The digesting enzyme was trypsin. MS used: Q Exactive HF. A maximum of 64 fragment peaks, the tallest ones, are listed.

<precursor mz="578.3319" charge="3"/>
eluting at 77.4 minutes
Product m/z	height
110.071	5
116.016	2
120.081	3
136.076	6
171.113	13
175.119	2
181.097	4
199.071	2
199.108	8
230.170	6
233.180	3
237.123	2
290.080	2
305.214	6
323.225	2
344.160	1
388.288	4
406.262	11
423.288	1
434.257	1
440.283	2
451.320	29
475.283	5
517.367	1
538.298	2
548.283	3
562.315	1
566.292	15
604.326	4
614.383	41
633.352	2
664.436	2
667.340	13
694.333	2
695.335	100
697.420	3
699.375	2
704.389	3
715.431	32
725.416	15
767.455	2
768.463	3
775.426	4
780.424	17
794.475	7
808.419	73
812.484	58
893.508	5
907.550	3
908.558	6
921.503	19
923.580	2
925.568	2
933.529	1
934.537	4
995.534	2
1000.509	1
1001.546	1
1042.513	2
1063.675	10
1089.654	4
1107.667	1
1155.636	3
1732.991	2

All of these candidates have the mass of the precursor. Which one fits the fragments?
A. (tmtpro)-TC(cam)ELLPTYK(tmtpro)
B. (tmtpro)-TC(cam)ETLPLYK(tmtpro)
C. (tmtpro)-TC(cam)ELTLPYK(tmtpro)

It is A, (tmtpro)-TC(cam)ELLPTYK(tmtpro). Matched ions (b and y): 10 for A, 5 for B and 7 for C.

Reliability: very strong, 99%
Labelled peaks: 136.08 immonium Y, 171.11 int(PT-CO), 181.10 int(PT-H2O), 199.11 int(PT), 290.08 int(C(cam)E), 305.21 whole tag, 406.26 b1, 451.32 y1, 538.30 a2, 548.28 b2-H2O, 566.29 b2, 614.38 y2, 667.34 a3, 695.34 b3, 697.42 y3-H2O, 715.43 y3, 780.42 a4, 794.48 y4-H2O, 808.42 b4, 812.48 y4, 893.51 a5, 907.55 y5-H2O, 921.50 b5, 925.57 y5